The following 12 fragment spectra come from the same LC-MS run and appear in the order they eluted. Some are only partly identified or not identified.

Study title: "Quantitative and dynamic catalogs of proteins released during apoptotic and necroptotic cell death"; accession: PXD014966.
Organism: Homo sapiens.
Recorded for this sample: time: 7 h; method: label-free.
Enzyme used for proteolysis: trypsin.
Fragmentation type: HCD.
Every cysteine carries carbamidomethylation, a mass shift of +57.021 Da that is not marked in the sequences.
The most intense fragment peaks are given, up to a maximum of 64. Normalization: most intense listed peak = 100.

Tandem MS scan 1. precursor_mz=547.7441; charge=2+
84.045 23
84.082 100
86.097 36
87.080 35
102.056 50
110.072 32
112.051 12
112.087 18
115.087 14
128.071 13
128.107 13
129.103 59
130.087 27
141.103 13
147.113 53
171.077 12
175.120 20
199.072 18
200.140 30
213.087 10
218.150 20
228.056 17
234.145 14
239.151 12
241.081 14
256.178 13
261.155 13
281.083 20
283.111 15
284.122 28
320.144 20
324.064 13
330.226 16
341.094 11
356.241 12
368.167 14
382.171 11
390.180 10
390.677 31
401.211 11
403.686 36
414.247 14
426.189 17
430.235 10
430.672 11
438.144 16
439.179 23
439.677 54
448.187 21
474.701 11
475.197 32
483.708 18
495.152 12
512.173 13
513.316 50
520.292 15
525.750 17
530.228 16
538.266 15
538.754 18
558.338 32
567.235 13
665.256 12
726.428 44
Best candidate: VRGEVAPDAK and an iron(III) ion in place of three protons (+52.911 Da), position not fixed by the fragments (low, 40%)
Identified fragments: imm K-NH3 at 84.082 | imm R-NH3 at 112.087 | y1-H2O at 129.103 | y1-NH3 at 130.087 | y1 at 147.113 | y2-H2O at 200.140 | y2 at 218.150 | b2-NH3 at 239.151 | b2 at 256.178 | y4 at 430.235 | b8²⁺ at 439.179 | b4 at 495.152 | b6 at 665.256

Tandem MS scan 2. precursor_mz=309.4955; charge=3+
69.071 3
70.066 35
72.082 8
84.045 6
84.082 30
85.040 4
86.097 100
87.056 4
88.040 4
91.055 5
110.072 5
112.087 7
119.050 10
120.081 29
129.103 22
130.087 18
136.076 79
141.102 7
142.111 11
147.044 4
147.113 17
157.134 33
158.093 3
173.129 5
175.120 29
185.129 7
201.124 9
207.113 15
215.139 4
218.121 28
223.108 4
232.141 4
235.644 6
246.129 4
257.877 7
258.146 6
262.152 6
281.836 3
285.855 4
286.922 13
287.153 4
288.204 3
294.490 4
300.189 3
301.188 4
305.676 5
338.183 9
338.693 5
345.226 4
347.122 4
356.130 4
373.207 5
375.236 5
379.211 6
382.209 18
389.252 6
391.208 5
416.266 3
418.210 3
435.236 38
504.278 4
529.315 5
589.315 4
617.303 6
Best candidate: YSFRPEK (high, 95%)
Modified residues: none
Elemental formula: C43H63N11O12
Matched intensity: 39%
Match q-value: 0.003
Organism: Homo sapiens
Identified fragments: imm P at 70.066 | imm E-H2O at 84.045 | imm K-NH3 at 84.082 | imm R-NH3 at 112.087 | imm F at 120.081 | y1-H2O at 129.103 | y1-NH3 at 130.087 | imm Y at 136.076 | y1 at 147.113 | a2 at 223.108 | y2-H2O at 258.146 | y5²⁺ at 338.693 | y3 at 373.207 | y6²⁺ at 382.209 | internal SFR at 391.208 | y4 at 529.315

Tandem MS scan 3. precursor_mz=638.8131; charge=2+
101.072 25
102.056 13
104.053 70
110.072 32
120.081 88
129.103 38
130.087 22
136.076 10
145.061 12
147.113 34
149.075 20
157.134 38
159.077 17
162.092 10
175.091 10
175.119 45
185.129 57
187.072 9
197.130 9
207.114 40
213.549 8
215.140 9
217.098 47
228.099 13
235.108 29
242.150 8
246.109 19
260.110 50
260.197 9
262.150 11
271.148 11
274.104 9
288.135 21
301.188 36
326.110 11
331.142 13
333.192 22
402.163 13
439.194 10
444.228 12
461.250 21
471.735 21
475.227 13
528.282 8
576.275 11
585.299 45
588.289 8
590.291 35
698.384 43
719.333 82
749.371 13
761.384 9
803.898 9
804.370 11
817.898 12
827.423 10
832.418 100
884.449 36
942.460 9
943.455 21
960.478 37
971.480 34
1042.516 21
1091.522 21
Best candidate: FSASGELGN(-nh3)GNIK (very low, 35%) / FSASGELGNGN(-nh3)IK (very low, 35%)
Too few site-determining ions to place the modification firmly.
Identified fragments under the best match: imm E at 102.056 | imm F at 120.081 | y1-H2O at 129.103 | y1-NH3 at 130.087 | y1 at 147.113 | a2 at 207.114 | b2-H2O at 217.098 | internal SAS-H2O at 228.099 | b2 at 235.108 | internal SAS at 246.109 | y2 at 260.197 | internal SGE at 274.104 | b3-H2O at 288.135 | internal GN(-nh3)GN at 326.110 | y5 at 528.282 | y6 at 585.299 | y7 at 698.384 | y8 at 827.423 | y9 at 884.449 | y10 at 971.480 | y11 at 1042.516

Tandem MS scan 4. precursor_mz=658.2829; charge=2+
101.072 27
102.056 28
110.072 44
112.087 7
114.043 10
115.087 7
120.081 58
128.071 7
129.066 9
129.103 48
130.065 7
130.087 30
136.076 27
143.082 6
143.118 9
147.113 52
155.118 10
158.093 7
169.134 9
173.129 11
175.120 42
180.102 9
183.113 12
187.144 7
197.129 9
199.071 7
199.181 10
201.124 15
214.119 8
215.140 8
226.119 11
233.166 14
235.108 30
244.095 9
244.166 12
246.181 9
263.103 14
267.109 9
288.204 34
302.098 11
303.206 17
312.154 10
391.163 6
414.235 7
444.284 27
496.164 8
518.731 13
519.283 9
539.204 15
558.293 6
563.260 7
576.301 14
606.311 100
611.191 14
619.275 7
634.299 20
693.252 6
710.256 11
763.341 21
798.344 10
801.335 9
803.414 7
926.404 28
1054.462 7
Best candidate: LSEIDVSSEGVK plus an iron(III) ion in place of three protons (+52.911 Da), site not determined (high, 90%)
Organism: Homo sapiens
Identified fragments: imm E at 102.056 | y1-H2O at 129.103 | y1-NH3 at 130.087 | y1 at 147.113 | a2 at 173.129 | b2-H2O at 183.113 | b2 at 201.124 | y2 at 246.181 | y3 at 303.206 | y4-H2O at 414.235 | b4 at 496.164 | y5 at 519.283 | y6 at 606.311 | b5 at 611.191 | b6 at 710.256

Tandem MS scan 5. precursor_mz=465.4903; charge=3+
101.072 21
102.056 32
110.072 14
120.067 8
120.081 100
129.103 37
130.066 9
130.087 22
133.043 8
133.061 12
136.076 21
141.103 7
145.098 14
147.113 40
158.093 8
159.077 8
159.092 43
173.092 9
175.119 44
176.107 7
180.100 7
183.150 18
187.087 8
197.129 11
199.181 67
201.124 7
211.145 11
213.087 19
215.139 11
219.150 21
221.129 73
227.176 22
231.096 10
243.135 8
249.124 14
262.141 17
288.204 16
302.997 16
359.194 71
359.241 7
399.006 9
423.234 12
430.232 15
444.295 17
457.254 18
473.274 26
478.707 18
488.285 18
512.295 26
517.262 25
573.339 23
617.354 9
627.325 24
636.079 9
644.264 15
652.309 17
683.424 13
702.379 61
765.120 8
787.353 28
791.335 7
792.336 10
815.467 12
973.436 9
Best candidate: DCCFEISAPDK, carrying an iron(III) ion in place of three protons (+52.911 Da) at an undetermined site (high, 90%)
Organism: Homo sapiens
Identified fragments: imm E at 102.056 | imm F at 120.081 | y1-H2O at 129.103 | y1-NH3 at 130.087 | imm C(cam) at 133.043 | y1 at 147.113 | y3²⁺ at 180.100 | y2 at 262.141 | y3 at 359.194 | y4 at 430.232 | y5 at 517.262 | b4 at 636.079 | b5 at 765.120

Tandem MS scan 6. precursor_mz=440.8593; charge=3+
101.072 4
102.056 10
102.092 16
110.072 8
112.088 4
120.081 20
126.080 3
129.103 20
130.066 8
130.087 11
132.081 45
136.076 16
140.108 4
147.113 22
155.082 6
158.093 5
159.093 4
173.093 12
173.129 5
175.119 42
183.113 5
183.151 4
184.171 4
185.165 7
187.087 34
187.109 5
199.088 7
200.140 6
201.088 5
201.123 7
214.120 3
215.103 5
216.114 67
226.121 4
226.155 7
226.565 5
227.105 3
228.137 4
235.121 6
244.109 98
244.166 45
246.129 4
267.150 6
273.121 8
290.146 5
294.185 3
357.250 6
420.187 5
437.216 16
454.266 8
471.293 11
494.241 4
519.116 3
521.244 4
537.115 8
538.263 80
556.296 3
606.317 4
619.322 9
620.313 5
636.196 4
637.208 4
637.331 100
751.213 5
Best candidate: AEGPEVDVNLPK and an iron(III) ion in place of three protons (+52.911 Da), position not fixed by the fragments (low, 40%)
Identified fragments: imm E at 102.056 | y1-H2O at 129.103 | y1-NH3 at 130.087 | y1 at 147.113 | y2-H2O at 226.155 | y2 at 244.166 | y3 at 357.250 | y4-NH3 at 454.266 | y4 at 471.293 | b5 at 537.115 | b7 at 751.213

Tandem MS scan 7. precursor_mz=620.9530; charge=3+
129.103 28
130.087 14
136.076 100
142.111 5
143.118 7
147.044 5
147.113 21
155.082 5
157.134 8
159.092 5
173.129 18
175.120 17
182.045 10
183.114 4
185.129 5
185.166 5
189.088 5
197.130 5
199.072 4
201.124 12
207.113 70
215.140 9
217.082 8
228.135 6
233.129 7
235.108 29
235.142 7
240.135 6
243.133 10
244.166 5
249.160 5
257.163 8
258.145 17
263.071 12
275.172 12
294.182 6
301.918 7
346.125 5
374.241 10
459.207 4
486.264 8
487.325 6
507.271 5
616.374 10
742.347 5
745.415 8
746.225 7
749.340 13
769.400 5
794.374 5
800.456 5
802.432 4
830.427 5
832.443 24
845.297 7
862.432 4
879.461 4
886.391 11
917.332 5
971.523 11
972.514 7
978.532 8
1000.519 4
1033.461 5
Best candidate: AYLESEVAISEELVQK with an iron(III) ion in place of three protons (+52.911 Da) (unlocalised) (high, 90%)
Organism: Homo sapiens
Identified fragments: y1-H2O at 129.103 | y1-NH3 at 130.087 | imm Y at 136.076 | y1 at 147.113 | internal AI-CO at 157.134 | internal IS-CO at 173.129 | internal IS-H2O at 183.114 | internal AI at 185.129 | internal SE-CO at 189.088 | internal SE-H2O at 199.072 | internal IS at 201.124 | a2 at 207.113 | internal EL-CO at 215.140 | internal SE at 217.082 | internal VQ at 228.135 | b2 at 235.108 | internal EL at 243.133 | y4²⁺ at 244.166 | y2-H2O at 257.163 | y2-NH3 at 258.145 | y2 at 275.172 | internal SEE at 346.125 | y3 at 374.241 | internal ISEE at 459.207 | y4 at 487.325 | y5 at 616.374 | y6 at 745.415 | b6 at 746.225 | y7 at 832.443 | b7 at 845.297

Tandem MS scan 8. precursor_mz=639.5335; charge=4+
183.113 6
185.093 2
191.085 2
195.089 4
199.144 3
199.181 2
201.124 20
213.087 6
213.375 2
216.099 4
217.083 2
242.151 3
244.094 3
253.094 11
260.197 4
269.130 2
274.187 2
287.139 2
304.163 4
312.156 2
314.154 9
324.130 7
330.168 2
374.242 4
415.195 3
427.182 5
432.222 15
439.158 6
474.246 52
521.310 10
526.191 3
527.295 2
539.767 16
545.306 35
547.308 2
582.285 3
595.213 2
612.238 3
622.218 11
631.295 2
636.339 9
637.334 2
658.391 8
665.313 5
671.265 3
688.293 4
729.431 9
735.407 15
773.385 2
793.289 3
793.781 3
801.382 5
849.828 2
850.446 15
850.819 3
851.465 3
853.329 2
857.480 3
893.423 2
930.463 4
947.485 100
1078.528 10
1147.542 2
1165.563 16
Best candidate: NELM(ox)YQLEQDHDLQAILQER with an iron(III) ion in place of three protons (+52.911 Da) (unlocalised) (low, 40%)
Identified fragments: a2 at 216.099 | b2 at 244.094 | y2-NH3 at 287.139 | y2 at 304.163 | y3-NH3 at 415.195 | y3 at 432.222 | y4-H2O at 527.295 | y4 at 545.306 | y5 at 658.391 | y6 at 729.431 | b13²⁺ at 849.828 | y7 at 857.480

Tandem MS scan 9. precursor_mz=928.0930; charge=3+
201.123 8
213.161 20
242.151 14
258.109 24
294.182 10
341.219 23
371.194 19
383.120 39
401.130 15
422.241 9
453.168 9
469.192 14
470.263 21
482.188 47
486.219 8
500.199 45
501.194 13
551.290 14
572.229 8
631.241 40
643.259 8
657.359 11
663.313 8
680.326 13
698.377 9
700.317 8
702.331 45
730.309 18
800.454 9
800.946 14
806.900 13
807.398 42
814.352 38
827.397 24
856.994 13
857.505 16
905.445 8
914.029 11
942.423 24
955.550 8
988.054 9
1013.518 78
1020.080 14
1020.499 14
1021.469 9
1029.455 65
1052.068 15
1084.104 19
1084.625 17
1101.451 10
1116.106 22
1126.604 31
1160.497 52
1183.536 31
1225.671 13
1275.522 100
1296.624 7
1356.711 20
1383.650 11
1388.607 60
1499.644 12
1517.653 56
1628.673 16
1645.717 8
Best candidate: N(deam)GKPENNTMNINASIYDEIQQEMK (low, 40%) / NGKPENNTMN(deam)INASIYDEIQQEMK (very low, 10%) / NGKPENN(deam)TMNINASIYDEIQQEMK (very low, 10%) / NGKPEN(deam)NTMNINASIYDEIQQEMK (very low, 5%)
Identified fragments under the best match: y5 at 663.313 | b13²⁺ at 700.317 | y7 at 905.445 | b10 at 1101.451 | y9 at 1183.536 | y10 at 1296.624 | y11 at 1383.650

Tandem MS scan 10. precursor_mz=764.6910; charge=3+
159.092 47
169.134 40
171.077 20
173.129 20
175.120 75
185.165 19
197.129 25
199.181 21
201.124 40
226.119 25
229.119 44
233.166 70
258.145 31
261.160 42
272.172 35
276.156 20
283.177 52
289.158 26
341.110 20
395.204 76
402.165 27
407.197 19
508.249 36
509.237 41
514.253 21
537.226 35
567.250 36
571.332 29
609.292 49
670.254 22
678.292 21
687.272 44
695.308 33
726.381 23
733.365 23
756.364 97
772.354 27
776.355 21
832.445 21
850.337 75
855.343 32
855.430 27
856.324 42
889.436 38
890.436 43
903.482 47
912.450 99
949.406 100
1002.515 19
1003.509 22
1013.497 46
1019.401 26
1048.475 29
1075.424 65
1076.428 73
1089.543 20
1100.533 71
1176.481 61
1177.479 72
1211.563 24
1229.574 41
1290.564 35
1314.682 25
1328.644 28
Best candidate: FLLDGDEVIITGYCQGDGYR as its M+1 isotope (high, 95%)
Modified residues: only the fixed ones
Elemental formula: C101H151N25O34S
Matched intensity: 31%
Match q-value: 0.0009
Organism: Homo sapiens
Identified fragments: y1 at 175.120 | a2 at 233.166 | b2 at 261.160 | y3 at 395.204 | y5 at 567.250 | y6-NH3 at 678.292 | y6 at 695.308 | b7-H2O at 772.354 | y7 at 855.343 | b8 at 889.436 | b8 isotope at 890.436 | b9 at 1002.515 | y9 at 1075.424 | y9 isotope at 1076.428 | y10 at 1176.481 | y10 isotope at 1177.479

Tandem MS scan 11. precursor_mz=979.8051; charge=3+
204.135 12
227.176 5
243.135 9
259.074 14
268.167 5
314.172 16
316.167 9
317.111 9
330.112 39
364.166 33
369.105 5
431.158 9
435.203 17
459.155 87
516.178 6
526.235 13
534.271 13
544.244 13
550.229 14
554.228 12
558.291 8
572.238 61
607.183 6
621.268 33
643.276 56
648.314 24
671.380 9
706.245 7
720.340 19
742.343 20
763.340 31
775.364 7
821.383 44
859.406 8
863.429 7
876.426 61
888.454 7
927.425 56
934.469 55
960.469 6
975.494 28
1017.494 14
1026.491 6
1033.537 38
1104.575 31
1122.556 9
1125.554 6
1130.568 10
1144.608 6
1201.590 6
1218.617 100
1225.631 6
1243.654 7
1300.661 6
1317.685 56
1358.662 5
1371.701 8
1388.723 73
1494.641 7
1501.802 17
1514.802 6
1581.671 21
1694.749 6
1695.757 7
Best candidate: VADSSPFALELLISD(-h2o)DCFVLDNGLCGK (low, 40%) / VADSSPFALELLISDD(-h2o)CFVLDNGLCGK (low, 40%)
Too few site-determining ions to place the modification firmly.
Organism: Homo sapiens
Identified fragments under the best match: y2 at 204.135 | internal ALE at 314.172 | internal PFA at 316.167 | y3 at 364.166 | y5 at 534.271 | internal PFALE at 558.291 | y6 at 648.314 | internal PFALEL at 671.380 | y7 at 763.340 | b8 at 775.364 | y8-NH3 at 859.406 | y8 at 876.426 | b9 at 888.454 | y9 at 975.494 | b10 at 1017.494 | y10 at 1122.556 | b11 at 1130.568 | b12 at 1243.654 | y13 at 1494.641 | y14 at 1581.671 | y15 at 1694.749 | y15 isotope at 1695.757

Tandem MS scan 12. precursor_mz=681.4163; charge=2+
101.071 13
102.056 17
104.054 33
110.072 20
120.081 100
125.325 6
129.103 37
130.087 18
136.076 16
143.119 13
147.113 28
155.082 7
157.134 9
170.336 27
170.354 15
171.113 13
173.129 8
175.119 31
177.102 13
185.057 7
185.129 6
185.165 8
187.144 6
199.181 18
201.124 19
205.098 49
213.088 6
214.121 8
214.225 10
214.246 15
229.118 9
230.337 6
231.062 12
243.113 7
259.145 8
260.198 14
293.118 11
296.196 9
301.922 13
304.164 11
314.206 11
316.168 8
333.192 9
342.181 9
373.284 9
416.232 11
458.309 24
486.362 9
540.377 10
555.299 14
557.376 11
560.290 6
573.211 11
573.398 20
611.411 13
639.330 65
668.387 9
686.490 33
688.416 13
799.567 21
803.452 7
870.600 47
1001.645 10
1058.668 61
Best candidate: FGVGMAILSLLLK (very high, 99%)
Modified residues: none
Elemental formula: C65H112N14O15S
Matched intensity: 50%
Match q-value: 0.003
Organism: Homo sapiens
Identified fragments: imm M at 104.054 | imm F at 120.081 | y1-H2O at 129.103 | y1-NH3 at 130.087 | y1 at 147.113 | internal AI-CO at 157.134 | internal LS-CO at 173.129 | a2 at 177.102 | internal AI at 185.129 | internal LS at 201.124 | b2 at 205.098 | internal GVG at 214.121 | y2 at 260.198 | internal ILS-H2O at 296.196 | b3 at 304.164 | internal ILS at 314.206 | internal MAI at 316.168 | y3 at 373.284 | y4 at 486.362 | y5 at 573.398 | y7 at 799.567 | y8 at 870.600 | y9 at 1001.645 | y10 at 1058.668